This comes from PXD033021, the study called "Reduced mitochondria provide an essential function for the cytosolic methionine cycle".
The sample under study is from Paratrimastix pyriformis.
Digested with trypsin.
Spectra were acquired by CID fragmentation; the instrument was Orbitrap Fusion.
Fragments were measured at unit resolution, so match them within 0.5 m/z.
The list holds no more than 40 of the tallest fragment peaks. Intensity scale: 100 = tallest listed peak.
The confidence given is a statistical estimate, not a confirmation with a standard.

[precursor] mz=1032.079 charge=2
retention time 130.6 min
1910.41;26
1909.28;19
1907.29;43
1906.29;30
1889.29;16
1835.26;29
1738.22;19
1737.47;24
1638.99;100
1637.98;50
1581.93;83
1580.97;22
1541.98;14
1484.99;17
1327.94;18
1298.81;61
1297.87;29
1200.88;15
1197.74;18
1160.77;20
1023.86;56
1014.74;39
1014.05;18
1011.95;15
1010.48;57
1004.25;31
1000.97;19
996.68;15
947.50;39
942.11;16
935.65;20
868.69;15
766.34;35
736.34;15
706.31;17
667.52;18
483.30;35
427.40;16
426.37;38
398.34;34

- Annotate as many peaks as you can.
  736.34  y6
935.65  y8 +AQ
1297.87  y11 +TFN
1580.97  y14 +PSV
1637.98  y15 +G
426.37  b2 +[+229.1629]-PV
483.30  b3 +G
667.52  b5 +PS
1014.74  b8 +VTF
1327.94  b11 +NAQ
1541.98  b13 +TL
1889.29  b16 +TFV
996.68  b8-H2O
398.34  a2

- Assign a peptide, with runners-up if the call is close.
  [+229.1629]-PVGPSVTFNAQTLTFVR
Assignment confidence: 99%
Runners-up: none found

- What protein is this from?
  NADH:flavin oxidoreductase (PAPYR_4020, A0ABQ8UNS5), residues 209 to 225.

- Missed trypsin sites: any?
  None were missed.

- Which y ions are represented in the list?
  y6, y8, y11, y14 and y15.